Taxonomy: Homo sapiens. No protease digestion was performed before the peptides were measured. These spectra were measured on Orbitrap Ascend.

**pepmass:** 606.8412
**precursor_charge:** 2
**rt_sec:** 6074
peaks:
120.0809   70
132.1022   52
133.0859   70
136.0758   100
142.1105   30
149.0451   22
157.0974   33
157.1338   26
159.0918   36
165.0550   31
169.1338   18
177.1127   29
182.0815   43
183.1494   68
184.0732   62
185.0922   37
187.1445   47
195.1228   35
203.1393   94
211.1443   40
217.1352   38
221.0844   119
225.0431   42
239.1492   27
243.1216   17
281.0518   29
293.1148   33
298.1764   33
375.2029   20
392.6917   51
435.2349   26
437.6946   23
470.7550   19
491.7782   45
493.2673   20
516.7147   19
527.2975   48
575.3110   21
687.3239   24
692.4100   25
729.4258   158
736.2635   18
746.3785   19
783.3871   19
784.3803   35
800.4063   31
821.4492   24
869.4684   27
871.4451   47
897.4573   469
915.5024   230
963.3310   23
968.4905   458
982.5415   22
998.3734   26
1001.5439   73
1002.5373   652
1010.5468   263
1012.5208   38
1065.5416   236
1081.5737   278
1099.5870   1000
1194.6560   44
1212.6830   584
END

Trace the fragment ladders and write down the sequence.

A neutral mass of 1211.668 Da follows from the precursor at m/z 606.8412 with charge 2+.

y ions in order from the C-terminus, measured from water plus a proton (19.018):
y1 132.1022: +113.0844 = L/I
y2 203.1393: +71.0371 = A
y(n) 729.4258: +526.2865 = unidentified residues
y(n) 915.5024: +186.0766 = W
y(n) 1002.5373: +87.0349 = S
y(n) 1099.5870: +97.0497 = P
Step from the final y ion to the whole peptide (MH+): 113.09 = L/I

Start at 1.007 (a proton) and follow the b series from the N-terminus:
b2 211.1443: +210.1370 = a gap that fits L/I + P (order open)
b3 298.1764: +87.0321 = S
b(n) 897.4573: +599.2809 = unidentified residues
b(n) 1010.5468: +113.0895 = L/I
b(n) 1081.5737: +71.0269 = A
Delta (MH+ - H2O - last b): 113.09 = L/I

From b 897.4573, y 729.4258 and the neutral mass: 413.20 = unidentified residues

Sequence with mass gaps: LPSW<413.20>LAL. Each L may be isoleucine.

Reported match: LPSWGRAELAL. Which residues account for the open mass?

The gap of 413.20 is GRAE, calculated 413.202.
Total: 1211.666 Da calculated, 1211.668 Da from the precursor.

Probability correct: 99%
Annotated peaks: 132.10 [y1]; 157.10 [PS-CO internal]; 159.09 [imm. W]; 183.15 [a2]; 185.09 [PS internal]; 203.14 [y2]; 211.14 [b2]; 298.18 [b3]; 729.43 [y7]; 869.47 [a8]; 897.46 [b8]; 915.50 [y8]; 982.54 [a9]; 1002.54 [y9]; 1010.55 [b9]; 1081.57 [b10]; 1099.59 [y10]